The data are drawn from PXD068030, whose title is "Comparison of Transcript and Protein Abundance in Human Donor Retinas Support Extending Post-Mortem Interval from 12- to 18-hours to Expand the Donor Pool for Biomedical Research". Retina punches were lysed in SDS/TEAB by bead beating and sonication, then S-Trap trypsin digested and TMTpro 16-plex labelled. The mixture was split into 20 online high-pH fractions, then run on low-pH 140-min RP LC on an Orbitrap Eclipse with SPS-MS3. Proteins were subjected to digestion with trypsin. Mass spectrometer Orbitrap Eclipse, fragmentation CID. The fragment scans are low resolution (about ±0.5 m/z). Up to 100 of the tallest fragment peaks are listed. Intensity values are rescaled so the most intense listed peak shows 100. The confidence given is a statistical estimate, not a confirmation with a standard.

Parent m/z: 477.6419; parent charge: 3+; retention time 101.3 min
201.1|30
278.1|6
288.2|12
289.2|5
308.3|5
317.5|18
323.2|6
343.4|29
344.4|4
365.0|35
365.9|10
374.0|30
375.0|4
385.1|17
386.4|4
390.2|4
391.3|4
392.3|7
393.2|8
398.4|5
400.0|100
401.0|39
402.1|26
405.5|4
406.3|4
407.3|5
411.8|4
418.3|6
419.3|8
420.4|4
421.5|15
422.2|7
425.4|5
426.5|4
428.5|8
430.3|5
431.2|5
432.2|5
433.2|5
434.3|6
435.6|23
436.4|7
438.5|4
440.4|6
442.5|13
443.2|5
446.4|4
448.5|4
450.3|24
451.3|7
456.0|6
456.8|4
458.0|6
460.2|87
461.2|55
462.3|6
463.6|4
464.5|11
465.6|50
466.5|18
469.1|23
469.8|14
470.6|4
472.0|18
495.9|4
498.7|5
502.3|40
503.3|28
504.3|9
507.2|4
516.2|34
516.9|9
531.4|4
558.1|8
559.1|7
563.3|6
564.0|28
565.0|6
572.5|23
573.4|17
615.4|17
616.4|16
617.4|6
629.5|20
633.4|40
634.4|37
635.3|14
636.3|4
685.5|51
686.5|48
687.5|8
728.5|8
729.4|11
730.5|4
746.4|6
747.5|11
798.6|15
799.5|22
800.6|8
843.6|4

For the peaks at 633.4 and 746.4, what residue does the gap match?
Difference 113.0, in line with leucine or isoleucine (L/I) (residue mass 113.1).

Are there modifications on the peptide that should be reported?
Yes. The peptide carries the following: a TMTpro tag on the N-terminus.

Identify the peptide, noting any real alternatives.
(tmtpro)-LPGLLMTIIR
Estimated probability: 99%

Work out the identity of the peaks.
288.2 → y2
317.5 → y5 2+
374.0 → y6 2+
400.0 → b5 2+
418.3 → b1
430.3 → y7 2+
465.6 → b6 2+
502.3 → y4
516.2 → b7 2+
572.5 → b3 or b8 2+
633.4 → y5
685.5 → b4
729.4 → y6-NH3
730.5 → y6-NH3 13C
746.4 → y6
798.6 → b5